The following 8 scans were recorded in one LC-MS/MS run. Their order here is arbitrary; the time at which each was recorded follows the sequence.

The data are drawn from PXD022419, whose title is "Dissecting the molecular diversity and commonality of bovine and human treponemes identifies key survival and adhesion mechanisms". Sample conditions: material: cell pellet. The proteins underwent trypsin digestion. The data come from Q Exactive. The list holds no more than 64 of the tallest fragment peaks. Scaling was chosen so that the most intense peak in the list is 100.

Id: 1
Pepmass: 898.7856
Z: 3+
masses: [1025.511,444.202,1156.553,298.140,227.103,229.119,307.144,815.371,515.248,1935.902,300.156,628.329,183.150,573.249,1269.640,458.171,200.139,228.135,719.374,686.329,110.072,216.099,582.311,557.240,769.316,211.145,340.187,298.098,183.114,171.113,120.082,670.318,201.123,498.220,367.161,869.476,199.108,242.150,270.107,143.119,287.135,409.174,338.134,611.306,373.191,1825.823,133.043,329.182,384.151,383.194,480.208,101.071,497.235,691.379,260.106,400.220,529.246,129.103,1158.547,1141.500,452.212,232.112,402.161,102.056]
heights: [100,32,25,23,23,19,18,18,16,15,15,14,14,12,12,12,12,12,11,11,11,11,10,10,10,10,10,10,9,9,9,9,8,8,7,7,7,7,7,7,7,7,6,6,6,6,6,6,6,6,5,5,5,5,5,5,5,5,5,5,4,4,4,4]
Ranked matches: {"LDATNIIQPEAC(cam)VLMPIELEHC(cam)K": "confident, 99%"}
Peak annotations: immonium Q = 101.07 | immonium E = 102.06 | immonium H = 110.07 | y1-H2O = 129.10 | immonium C(cam) = 133.04 | internal PI-CO = 183.15 | internal PE-CO = 199.11 | internal NI-CO = 200.14 | a2 = 201.12 | internal PI = 211.15 | internal TN = 216.10 | internal PE = 227.10 | internal NI = 228.14 | b2 = 229.12 | internal C(cam)V-CO = 232.11 | internal IQ = 242.15 | internal C(cam)V = 260.11 | internal ATN = 287.14 | internal HC(cam) = 298.10 | internal PEA = 298.14 | b3 = 300.16 | y2 = 307.14 | internal TNI = 329.18 | internal PIE = 340.19 | internal C(cam)VL = 373.19 | b4-H2O = 383.19 | internal ATNI = 400.22 | internal DATN = 402.16 | y3 = 444.20 | internal PEAC(cam) = 458.17 | b5-H2O = 497.24 | b5-NH3 = 498.22 | b5 = 515.25 | internal PEAC(cam)V = 557.24 | y4 = 573.25 | b6-NH3 = 611.31 | b6 = 628.33 | y5 = 686.33 | internal PIELEH = 719.37 | y6 = 815.37 | b8 = 869.48 | y8 = 1025.51 | y9 = 1156.55 | y10 = 1269.64 | y16-H2O = 1935.90
Elution time: 68.4 minutes

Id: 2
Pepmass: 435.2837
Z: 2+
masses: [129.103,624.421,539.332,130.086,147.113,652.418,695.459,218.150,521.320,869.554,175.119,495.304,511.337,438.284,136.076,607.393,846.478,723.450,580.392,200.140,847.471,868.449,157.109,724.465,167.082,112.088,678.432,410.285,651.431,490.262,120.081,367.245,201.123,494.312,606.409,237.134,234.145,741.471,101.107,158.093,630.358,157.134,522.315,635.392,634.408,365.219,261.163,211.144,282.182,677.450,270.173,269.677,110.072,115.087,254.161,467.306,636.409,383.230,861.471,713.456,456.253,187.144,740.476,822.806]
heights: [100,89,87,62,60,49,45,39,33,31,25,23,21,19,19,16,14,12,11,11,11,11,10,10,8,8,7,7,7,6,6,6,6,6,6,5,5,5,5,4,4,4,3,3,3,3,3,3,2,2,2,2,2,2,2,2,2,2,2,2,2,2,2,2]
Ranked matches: {"RPLATIAK": "confident, 99%"}
Peak annotations: immonium K = 101.11 | immonium R-NH3 = 112.09 | y1-H2O = 129.10 | y1-NH3 = 130.09 | y1 = 147.11 | y2-H2O = 200.14 | y2-NH3 = 201.12 | internal PL = 211.14 | y2 = 218.15 | b2-NH3 = 237.13 | b2 = 254.16 | b5-H2O^2 = 261.16 | b5^2 = 270.17 | internal PLA = 282.18 | b3 = 367.25 | internal PLAT = 383.23 | a4 = 410.29 | b4 = 438.28 | a5 = 511.34 | b5-H2O = 521.32 | b5 = 539.33 | a6 = 624.42 | b6-H2O = 634.41 | b6-NH3 = 635.39 | b6 = 652.42 | a7 = 695.46 | y7 = 713.46 | b7 = 723.45 | parent = 869.55
Elution time: 21.3 minutes

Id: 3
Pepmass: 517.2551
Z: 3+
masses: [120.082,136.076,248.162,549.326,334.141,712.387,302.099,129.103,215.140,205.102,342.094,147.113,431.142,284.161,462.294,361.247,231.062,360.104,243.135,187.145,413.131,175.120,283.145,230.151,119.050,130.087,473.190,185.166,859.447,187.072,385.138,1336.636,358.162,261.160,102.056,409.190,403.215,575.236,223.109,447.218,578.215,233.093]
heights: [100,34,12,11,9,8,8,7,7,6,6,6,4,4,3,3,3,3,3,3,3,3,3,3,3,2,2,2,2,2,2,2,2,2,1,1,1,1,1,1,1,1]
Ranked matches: {"IEDDAFFYSTLTK": "confident, 99%"}
Peak annotations: immonium E = 102.06 | immonium F = 120.08 | y1-H2O = 129.10 | y1-NH3 = 130.09 | immonium Y = 136.08 | y1 = 147.11 | internal DA = 187.07 | a2 = 215.14 | y2-H2O = 230.15 | internal DD = 231.06 | b2 = 243.14 | y2 = 248.16 | internal DDA = 302.10 | internal DAF = 334.14 | internal EDD-H2O = 342.09 | b3 = 358.16 | internal EDD = 360.10 | y3 = 361.25 | internal EDDA = 431.14 | y4 = 462.29 | b4 = 473.19 | y5 = 549.33 | y6 = 712.39
Elution time: 61.8 minutes

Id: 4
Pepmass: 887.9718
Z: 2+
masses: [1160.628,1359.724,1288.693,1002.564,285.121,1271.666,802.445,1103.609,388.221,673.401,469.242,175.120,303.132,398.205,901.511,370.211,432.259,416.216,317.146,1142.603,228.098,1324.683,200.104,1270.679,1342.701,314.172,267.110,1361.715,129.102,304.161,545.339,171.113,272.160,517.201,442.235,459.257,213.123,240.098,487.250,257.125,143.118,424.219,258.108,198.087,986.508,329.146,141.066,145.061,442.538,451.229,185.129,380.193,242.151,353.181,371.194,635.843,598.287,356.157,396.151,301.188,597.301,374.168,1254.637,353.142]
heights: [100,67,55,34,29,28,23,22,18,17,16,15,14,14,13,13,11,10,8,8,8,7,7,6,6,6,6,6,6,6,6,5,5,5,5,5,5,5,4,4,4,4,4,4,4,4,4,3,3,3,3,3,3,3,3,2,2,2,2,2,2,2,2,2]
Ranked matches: {"SGTGLAQGTTVEQLKER": "confident, 99%"}
Peak annotations: internal GL-CO = 143.12 | b2 = 145.06 | internal GL = 171.11 | y1 = 175.12 | internal LA = 185.13 | internal AQ = 200.10 | b3-H2O = 228.10 | internal EQ-H2O = 240.10 | internal QL = 242.15 | internal AQG = 257.13 | internal EQ = 258.11 | internal TGL = 272.16 | b4-H2O = 285.12 | b4 = 303.13 | y2 = 304.16 | internal EQL-H2O = 353.18 | internal GLAQ = 370.21 | internal EQL = 371.19 | a5 = 388.22 | b5-H2O = 398.21 | b5 = 416.22 | y3 = 432.26 | a6 = 459.26 | b6-H2O = 469.24 | b6 = 487.25 | y4 = 545.34 | b7-H2O = 597.30 | b7-NH3 = 598.29 | y11-H2O^2 = 635.84 | y5 = 673.40 | y6 = 802.45 | y7 = 901.51 | y8 = 1002.56 | y9 = 1103.61 | y10 = 1160.63 | y11-H2O = 1270.68 | y11-NH3 = 1271.67 | y11 = 1288.69 | y12-NH3 = 1342.70 | y12 = 1359.72
Elution time: 33.3 minutes

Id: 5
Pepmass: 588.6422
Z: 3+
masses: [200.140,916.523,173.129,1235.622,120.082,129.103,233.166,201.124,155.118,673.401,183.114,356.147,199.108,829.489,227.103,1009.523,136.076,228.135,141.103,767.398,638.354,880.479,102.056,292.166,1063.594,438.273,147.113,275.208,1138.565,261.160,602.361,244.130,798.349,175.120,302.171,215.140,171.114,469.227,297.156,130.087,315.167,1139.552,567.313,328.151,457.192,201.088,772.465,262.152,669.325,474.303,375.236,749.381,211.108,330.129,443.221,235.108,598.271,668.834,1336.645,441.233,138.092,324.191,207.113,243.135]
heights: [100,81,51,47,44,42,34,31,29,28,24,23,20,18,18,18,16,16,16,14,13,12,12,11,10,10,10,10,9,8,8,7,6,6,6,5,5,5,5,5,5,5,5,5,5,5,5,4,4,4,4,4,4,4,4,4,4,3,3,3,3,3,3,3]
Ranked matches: {"NISITPEEIEAEYKK": "confident, 99%"}
Peak annotations: immonium E = 102.06 | y1-H2O = 129.10 | y1-NH3 = 130.09 | immonium Y = 136.08 | y1 = 147.11 | a2 = 200.14 | b2-NH3 = 211.11 | b2 = 228.14 | y2 = 275.21 | b3-H2O = 297.16 | internal SIT = 302.17 | b3 = 315.17 | internal TPE = 328.15 | internal EAE = 330.13 | internal PEE = 356.15 | y3 = 438.27 | internal ITPE = 441.23 | internal TPEE = 457.19 | internal PEEI = 469.23 | y4 = 567.31 | internal PEEIE = 598.27 | y5 = 638.35 | y11^2 = 668.83 | y6-H2O = 749.38 | y6 = 767.40 | y7 = 880.48 | y8 = 1009.52 | y9 = 1138.57 | y10 = 1235.62
Likely interfering peptide: IFSGVAQVISR, 2+, precursor 588.84. Ions: y1 = 175.12 | b2 = 261.16 | y2 = 262.15 | y3 = 375.24 | y4 = 474.30 | y5 = 602.36 | y6 = 673.40 | y7 = 772.47 | y8 = 829.49 | y9 = 916.52 | y10 = 1063.59
Elution time: 50.1 minutes

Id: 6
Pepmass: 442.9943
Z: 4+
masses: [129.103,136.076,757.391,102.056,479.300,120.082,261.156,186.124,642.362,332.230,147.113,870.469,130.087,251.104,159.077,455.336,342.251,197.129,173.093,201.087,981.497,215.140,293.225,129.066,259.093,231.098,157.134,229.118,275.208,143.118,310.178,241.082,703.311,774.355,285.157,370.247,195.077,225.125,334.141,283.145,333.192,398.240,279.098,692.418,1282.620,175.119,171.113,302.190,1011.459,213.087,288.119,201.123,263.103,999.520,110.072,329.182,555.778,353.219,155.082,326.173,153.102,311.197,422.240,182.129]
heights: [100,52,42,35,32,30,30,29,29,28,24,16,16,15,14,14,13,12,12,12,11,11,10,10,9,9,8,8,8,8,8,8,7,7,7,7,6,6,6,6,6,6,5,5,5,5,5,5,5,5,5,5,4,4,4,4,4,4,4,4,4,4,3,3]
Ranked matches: {"LKAGISAEEIDYFGKK": "confident, 99%"}
Peak annotations: immonium E = 102.06 | immonium F = 120.08 | y1-H2O = 129.10 | y1-NH3 = 130.09 | immonium Y = 136.08 | y1 = 147.11 | y2 = 275.21 | internal SAE = 288.12 | internal AGIS = 329.18 | y3 = 332.23 | internal FGK = 333.19 | a4 = 342.25 | b4-NH3 = 353.22 | b4 = 370.25 | y4 = 479.30 | y5 = 642.36 | y6 = 757.39 | y7 = 870.47 | y8-H2O = 981.50 | y8 = 999.52
Elution time: 43.7 minutes

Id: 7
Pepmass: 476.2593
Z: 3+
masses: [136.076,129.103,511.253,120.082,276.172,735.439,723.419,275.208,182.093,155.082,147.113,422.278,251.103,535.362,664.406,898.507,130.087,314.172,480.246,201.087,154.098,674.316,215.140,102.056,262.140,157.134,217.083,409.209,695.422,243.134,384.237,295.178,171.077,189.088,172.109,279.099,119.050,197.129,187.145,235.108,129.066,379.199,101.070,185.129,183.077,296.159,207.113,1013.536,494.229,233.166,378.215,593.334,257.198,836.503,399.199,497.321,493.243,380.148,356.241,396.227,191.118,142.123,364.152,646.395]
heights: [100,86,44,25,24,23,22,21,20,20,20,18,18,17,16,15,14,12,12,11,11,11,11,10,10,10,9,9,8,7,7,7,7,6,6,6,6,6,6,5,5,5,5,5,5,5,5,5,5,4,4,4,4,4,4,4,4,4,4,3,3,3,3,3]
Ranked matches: {"QALTDYAELFKK": "confident, 99%"}
Peak annotations: a1 = 101.07 | immonium E = 102.06 | immonium F = 120.08 | y1-H2O = 129.10 | y1-NH3 = 130.09 | immonium Y = 136.08 | y1 = 147.11 | internal AL-CO = 157.13 | a2 = 172.11 | b2-H2O = 182.09 | b2-NH3 = 183.08 | internal AL = 185.13 | internal LT-CO = 187.15 | internal TD-CO = 189.09 | internal LT-H2O = 197.13 | internal AE = 201.09 | internal YA-CO = 207.11 | internal LT = 215.14 | internal TD = 217.08 | internal YA = 235.11 | internal EL = 243.13 | internal DY-CO = 251.10 | y2-H2O = 257.20 | y2 = 275.21 | internal FK = 276.17 | internal DY = 279.10 | b3-H2O = 295.18 | b3-NH3 = 296.16 | internal AEL = 314.17 | internal YAE = 364.15 | internal TDY = 380.15 | b4-H2O = 396.23 | y3 = 422.28 | b5-H2O = 511.25 | y4 = 535.36 | y5-H2O = 646.40 | y5 = 664.41 | b6-H2O = 674.32 | y6 = 735.44 | y7 = 898.51 | y8 = 1013.54
Likely interfering peptide: LNRIPEIIAFDK, 3+, precursor 476.95. Ions: y2 = 262.14 | b3 = 384.24 | y3 = 409.21 | y4 = 480.25 | b4 = 497.32 | y5 = 593.33 | b6 = 723.42 | b7 = 836.50
Elution time: 53.1 minutes

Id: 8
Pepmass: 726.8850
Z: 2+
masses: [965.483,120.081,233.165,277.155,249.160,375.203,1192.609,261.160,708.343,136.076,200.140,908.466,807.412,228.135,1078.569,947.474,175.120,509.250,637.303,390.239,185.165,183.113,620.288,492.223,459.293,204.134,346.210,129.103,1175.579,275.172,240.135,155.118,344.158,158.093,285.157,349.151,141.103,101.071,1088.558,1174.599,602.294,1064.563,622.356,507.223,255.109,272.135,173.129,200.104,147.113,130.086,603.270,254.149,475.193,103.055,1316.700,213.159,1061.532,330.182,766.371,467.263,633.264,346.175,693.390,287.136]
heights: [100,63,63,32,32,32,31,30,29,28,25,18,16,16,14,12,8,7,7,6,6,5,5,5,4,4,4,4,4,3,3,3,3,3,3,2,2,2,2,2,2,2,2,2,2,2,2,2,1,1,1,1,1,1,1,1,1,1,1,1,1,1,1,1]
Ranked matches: {"FINIGTVAQYGNR": "confident, 99%"}
Peak annotations: immonium Q = 101.07 | immonium F = 120.08 | immonium Y = 136.08 | y1-NH3 = 158.09 | y1 = 175.12 | internal AQ = 200.10 | internal IN-CO = 200.14 | internal IN = 228.14 | a2 = 233.17 | b2 = 261.16 | y2-NH3 = 272.14 | internal NIG = 285.16 | internal QYG = 349.15 | b3 = 375.20 | y4-NH3 = 492.22 | y4 = 509.25 | y5 = 637.30 | y6 = 708.34 | y7 = 807.41 | y8 = 908.47 | y9-H2O = 947.47 | y9 = 965.48 | y10-NH3 = 1061.53 | y10 = 1078.57 | y11-H2O = 1174.60 | y11-NH3 = 1175.58 | y11 = 1192.61
Likely interfering peptide: IYLVGTNAYIAAGK, 2+, precursor 727.41. Ions: y1 = 147.11 | y2 = 204.13 | y3 = 275.17 | b2 = 277.16 | y4 = 346.21 | b3 = 390.24 | y5 = 459.29 | y6 = 622.36 | y7 = 693.39
Elution time: 52.8 minutes